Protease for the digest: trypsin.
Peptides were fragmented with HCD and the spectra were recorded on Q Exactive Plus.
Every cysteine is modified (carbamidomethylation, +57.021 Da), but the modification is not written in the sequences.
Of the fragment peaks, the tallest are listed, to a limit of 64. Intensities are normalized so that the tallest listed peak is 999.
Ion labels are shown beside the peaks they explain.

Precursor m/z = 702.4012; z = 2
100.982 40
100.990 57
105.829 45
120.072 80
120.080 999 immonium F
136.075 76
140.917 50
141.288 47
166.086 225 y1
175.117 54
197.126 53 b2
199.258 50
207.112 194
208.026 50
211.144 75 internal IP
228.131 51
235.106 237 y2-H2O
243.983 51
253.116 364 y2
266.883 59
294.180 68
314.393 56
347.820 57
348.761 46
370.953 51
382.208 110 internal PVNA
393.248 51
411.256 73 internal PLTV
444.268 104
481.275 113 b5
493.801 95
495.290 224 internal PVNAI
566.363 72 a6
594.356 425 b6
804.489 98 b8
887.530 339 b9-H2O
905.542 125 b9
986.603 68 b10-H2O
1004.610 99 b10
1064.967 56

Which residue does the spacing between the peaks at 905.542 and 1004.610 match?
The peaks are 99.068 apart, matching valine (V) with residue mass 99.068.

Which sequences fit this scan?
VPVNAIPLTVFSF
Confidence in the match: 99%

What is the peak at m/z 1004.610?
m/z: 1004.610 | Ion: b10 | Description: the first 10 residues (VPVNAIPLTV), charge 1+